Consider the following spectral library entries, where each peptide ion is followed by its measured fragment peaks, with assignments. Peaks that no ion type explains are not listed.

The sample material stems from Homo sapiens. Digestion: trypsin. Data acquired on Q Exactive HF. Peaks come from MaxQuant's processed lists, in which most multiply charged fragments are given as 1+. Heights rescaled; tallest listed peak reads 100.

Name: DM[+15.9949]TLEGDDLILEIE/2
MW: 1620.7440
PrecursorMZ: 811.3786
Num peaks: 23
148.060 58 y1
197.128 21 internal TL-H2O
199.181 12 internal LI-CO
215.139 40 internal TL
227.176 10 internal LI
243.134 78 y2-H2O
249.091 6 internal M[+15.9949]T
261.144 100 y2
263.070 28 b2
346.107 36 b3-H2O
356.220 14 internal ILE
364.118 26 b3
372.176 7 y3-H2O
417.127 6 internal EGDD
459.191 20 b4-H2O
477.201 15 b4
542.244 7 b5-CH4SO
588.233 10 b5-H2O
606.243 13 b5
875.306 22 b8-H2O
893.319 37 b8
988.392 27 b9-H2O
1006.404 56 b9
Certainty: 99%